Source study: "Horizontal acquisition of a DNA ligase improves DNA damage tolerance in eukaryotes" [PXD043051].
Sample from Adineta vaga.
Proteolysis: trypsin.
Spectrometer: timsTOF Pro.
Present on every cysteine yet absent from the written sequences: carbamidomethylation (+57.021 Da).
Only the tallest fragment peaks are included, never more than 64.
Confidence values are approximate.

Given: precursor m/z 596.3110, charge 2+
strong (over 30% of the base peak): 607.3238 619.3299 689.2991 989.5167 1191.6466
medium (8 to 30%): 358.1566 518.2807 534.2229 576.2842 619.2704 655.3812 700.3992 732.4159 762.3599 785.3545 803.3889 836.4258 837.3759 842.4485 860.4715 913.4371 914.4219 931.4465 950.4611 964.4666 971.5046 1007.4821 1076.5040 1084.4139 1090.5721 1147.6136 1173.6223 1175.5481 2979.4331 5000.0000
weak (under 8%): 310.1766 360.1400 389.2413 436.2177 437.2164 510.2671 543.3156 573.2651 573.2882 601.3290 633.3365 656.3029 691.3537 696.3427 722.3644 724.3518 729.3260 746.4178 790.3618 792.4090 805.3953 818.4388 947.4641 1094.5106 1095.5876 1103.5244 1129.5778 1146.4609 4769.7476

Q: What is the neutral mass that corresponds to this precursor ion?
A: M = (m/z − 1.00728) × 2 = 1190.607 Da.

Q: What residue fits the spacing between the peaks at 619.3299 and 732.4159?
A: Peak-to-peak difference 113.0860; matches leucine or isoleucine (L/I), residue mass 113.0841.

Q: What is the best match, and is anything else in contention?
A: TTEQLTEELK (very high)

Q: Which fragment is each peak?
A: 360.1400: int(TEE), 389.2413: y_3, 518.2807: y_4, 573.2882: b_5, 601.3290: y_5-H2O, 619.3299: y_5, 732.4159: y_6, 803.3889: b_7, 842.4485: y_7-H2O, 860.4715: y_7, 914.4219: b_8-H2O, 971.5046: y_8-H2O, 989.5167: y_8, 1090.5721: y_9

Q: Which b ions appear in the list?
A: b5 and b7.